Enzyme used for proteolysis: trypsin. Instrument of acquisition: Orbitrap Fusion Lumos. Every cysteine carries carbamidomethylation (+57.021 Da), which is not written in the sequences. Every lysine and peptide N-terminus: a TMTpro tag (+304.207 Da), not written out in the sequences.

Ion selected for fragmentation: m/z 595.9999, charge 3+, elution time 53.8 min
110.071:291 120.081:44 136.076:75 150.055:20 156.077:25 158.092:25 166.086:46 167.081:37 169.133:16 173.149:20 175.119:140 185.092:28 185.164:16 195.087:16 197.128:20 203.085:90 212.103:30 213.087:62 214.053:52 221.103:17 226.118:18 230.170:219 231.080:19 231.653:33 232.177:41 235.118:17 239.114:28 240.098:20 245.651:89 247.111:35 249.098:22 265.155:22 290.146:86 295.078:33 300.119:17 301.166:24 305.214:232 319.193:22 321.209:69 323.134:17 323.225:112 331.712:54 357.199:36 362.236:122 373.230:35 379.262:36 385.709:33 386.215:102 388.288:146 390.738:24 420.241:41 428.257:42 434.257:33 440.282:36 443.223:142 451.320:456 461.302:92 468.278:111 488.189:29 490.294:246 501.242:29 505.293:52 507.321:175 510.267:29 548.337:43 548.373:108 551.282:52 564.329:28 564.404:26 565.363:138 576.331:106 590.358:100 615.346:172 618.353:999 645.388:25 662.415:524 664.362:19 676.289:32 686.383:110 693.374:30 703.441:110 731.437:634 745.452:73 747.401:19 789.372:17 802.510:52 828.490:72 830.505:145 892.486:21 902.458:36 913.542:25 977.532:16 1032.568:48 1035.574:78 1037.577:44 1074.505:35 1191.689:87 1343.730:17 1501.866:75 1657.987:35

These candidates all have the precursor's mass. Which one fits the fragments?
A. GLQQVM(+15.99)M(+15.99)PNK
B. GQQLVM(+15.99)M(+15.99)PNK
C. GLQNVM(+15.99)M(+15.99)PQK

Option: B; peptide: GQQLVM(+15.99)M(+15.99)PNK.

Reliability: high
Annotation: 212.103: PN internal, 247.111: VM(+15.99) internal, 295.078: M(+15.99)M(+15.99) internal, 305.214: intact tag, 331.712: y3++, 362.236: b1, 451.320: y1, 490.294: b2, 548.337: y2-NH3, 565.363: y2, 590.358: a3, 618.353: b3, 645.388: y3-NH3, 662.415: y3, 703.441: a4, 731.437: b4, 745.452: y4-CH4SO, 802.510: a5, 830.505: b5, 892.486: y5-CH4SO, 913.542: b6-CH4SO, 977.532: b6